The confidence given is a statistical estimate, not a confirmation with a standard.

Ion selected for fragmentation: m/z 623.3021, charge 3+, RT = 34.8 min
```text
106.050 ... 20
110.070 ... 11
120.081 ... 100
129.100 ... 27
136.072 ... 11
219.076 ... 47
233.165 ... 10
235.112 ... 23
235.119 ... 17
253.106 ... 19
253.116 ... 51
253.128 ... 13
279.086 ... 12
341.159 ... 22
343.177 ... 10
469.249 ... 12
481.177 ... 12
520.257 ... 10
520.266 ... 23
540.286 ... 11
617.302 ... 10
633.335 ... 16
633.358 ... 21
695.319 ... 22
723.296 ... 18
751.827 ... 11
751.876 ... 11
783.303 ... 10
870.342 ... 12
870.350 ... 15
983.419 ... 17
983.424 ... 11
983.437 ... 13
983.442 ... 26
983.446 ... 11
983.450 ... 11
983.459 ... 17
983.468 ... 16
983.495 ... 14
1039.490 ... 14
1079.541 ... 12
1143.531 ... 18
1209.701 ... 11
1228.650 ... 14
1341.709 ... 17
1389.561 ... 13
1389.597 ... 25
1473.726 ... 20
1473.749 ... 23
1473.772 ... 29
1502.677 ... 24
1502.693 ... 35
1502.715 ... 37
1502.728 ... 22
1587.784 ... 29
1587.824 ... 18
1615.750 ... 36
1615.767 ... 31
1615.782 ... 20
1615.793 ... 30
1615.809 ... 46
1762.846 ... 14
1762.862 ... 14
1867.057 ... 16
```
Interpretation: DMPHNQFIKM(ox)MIIFS
Confidence: 0.70
Other candidates: DMPHNQFIKMM(ox)IIFS (confidence 0.30)
Protein: Lysosomal-associated transmembrane protein 5 (LAPTM5, Q13571)
Protein positions: 178-192
Measured neutral mass: 1866.884 Da
Identified fragments for the leading candidate: [(106.050, "y1"), (253.116, "y2"), (481.177, "b4"), (723.296, "b6"), (870.350, "b7"), (983.442, "b8"), (1389.597, "b11"), (695.319, "b11^2"), (1502.693, "b12"), (751.827, "b12^2"), (1615.782, "b13"), (1762.846, "b14"), (235.112, "y2-H2O"), (219.076, "a2"), (1587.784, "a13"), (617.302, "p-H2O^3"), (520.266, "internal IKM(ox)M"), (110.070, "immonium H"), (120.081, "immonium F")]

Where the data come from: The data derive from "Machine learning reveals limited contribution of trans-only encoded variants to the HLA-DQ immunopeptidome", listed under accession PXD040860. The specimen is from Homo sapiens. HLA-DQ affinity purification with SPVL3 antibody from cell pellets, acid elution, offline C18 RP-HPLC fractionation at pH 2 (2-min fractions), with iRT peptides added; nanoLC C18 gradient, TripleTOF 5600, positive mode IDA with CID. Recorded for this sample: run type: fraction series; strain: IHW09013; material: HLA-homozygous B lymphoblastoid cells; medium: RPMI with 15% fetal bovine serum and sodium pyruvate; extract: HLA-DQ-bound peptides (SPVL3 antibody affinity eluate); fraction: RP-HPLC fraction 28. Take into account that no protease digestion was applied to these peptides. These spectra were measured on TripleTOF 5600.